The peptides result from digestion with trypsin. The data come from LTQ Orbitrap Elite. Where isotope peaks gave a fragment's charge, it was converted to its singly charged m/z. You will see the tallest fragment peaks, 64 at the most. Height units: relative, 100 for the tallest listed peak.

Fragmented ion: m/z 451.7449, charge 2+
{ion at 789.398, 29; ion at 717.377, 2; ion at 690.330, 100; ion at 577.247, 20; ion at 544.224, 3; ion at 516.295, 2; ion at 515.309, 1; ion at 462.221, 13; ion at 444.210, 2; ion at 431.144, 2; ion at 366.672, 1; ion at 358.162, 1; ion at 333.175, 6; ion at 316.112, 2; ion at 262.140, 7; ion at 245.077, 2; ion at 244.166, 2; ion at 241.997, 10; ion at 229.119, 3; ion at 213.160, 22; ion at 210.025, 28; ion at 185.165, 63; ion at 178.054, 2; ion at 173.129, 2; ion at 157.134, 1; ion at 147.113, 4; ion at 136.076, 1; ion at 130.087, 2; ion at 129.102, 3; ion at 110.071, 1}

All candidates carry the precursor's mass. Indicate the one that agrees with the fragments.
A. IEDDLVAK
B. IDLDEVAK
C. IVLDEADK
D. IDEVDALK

Candidate C. Ion types: b and y; matched: 3 for A, 3 for B, 8 for C and 4 for D.

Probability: 85%
Alternatives: LVLDEADK (10%)
Fragment matches (best match): y1 = 147.113 | y2 = 262.140 | y3 = 333.175 | y4 = 462.221 | y5 = 577.247 | y6 = 690.330 | y7 = 789.398 | b2 = 213.160 | y1-H2O = 129.102 | y1-NH3 = 130.087 | y4-H2O = 444.210 | a2 = 185.165 | int LD = 229.119 | int DE = 245.077 | int DEA = 316.112 | int LDE = 358.162 | int DEAD = 431.144